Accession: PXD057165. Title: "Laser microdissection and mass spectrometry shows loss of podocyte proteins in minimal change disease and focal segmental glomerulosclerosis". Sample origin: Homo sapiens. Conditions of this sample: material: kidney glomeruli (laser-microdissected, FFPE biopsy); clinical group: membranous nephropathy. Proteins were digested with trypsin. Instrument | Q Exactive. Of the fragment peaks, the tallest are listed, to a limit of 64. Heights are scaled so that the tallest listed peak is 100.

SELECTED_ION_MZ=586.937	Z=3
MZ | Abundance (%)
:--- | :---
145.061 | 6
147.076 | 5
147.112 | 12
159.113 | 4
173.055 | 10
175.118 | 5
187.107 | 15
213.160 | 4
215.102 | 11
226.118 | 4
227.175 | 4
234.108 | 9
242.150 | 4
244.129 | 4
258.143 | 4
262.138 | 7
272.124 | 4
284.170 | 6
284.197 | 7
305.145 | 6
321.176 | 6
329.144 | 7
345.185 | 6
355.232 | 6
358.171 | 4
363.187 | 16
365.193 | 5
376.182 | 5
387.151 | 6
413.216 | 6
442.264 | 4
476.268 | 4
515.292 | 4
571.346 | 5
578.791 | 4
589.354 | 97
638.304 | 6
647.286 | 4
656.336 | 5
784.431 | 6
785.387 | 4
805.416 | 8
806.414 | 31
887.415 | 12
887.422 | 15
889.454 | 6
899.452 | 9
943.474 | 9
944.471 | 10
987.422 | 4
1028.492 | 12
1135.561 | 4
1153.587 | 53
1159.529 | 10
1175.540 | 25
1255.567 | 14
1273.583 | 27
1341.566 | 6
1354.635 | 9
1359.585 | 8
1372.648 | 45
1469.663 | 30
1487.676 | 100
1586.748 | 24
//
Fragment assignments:
- 147.112: y1
- 284.170: y2
- 413.216: y3
- 656.336: y5
- 784.431: y6
- 899.452: y7
- 1028.492: y8
- 1159.529: y9
- 1273.583: y10
- 1372.648: y11
- 1487.676: y12
- 1586.748: y13
- 173.055: b2
- 272.124: b3
- 387.151: b4
- 1255.567: y10-H2O
- 1354.635: y11-H2O
- 1469.663: y12-H2O
- 145.061: a2
- 244.129: a3
- 187.107: internal DV-CO
- 215.102: internal DV
- 329.144: internal DVN
Best match: GDVDVNMEDKKDEHK
Posterior probability: 0.99
Other contenders: none
Mods: none
Chemical formula: C71H115N21O29S
Theoretical neutral mass: 1757.7890 Da
Source protein: 1-phosphatidylinositol 4,5-bisphosphate phosphodiesterase gamma-2 (PLCG2, P16885)
Position in protein: 462-476
Organism: Homo sapiens
Order taken from the database: G1-D2, K11-D12